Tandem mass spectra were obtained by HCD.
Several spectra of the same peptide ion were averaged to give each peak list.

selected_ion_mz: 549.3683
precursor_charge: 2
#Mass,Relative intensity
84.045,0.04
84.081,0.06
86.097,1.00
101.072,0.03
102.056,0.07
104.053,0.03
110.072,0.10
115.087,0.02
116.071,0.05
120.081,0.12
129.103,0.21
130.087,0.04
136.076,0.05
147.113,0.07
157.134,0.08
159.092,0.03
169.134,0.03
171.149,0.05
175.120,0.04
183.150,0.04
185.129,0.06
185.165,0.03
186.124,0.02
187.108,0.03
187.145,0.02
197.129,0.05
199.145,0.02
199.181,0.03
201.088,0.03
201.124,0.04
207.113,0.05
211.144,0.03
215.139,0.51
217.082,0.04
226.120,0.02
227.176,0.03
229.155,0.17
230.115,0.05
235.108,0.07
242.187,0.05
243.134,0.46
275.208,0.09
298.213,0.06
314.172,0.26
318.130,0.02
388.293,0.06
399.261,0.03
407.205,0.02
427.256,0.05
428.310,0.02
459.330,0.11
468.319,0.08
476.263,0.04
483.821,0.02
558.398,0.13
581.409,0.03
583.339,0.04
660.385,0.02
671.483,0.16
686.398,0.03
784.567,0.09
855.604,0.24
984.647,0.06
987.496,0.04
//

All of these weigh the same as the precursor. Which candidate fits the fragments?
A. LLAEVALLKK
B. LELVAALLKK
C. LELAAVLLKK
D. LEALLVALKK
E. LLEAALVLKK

Final answer: D, LEALLVALKK. Matched b and y ions by option: 8 for A, 7 for B, 9 for C, 13 for D and 7 for E.

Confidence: 99%
Peak assignments:
m/z 84.045: immonium E-H2O
m/z 84.081: immonium K-NH3
m/z 86.097: immonium L/I
m/z 102.056: immonium E
m/z 129.103: y1-H2O
m/z 130.087: y1-NH3
m/z 147.113: y1
m/z 157.134: internal AL-CO
m/z 185.129: internal AL
m/z 199.181: internal LL-CO
m/z 201.088: internal EA
m/z 215.139: a2
m/z 227.176: internal LL
m/z 242.187: internal LK
m/z 243.134: b2
m/z 275.208: y2
m/z 298.213: internal ALL
m/z 314.172: b3
m/z 388.293: y3
m/z 399.261: a4
m/z 427.256: b4
m/z 428.310: y8++
m/z 459.330: y4
m/z 483.821: y9-H2O++
m/z 558.398: y5
m/z 671.483: y6
m/z 784.567: y7
m/z 855.604: y8
m/z 984.647: y9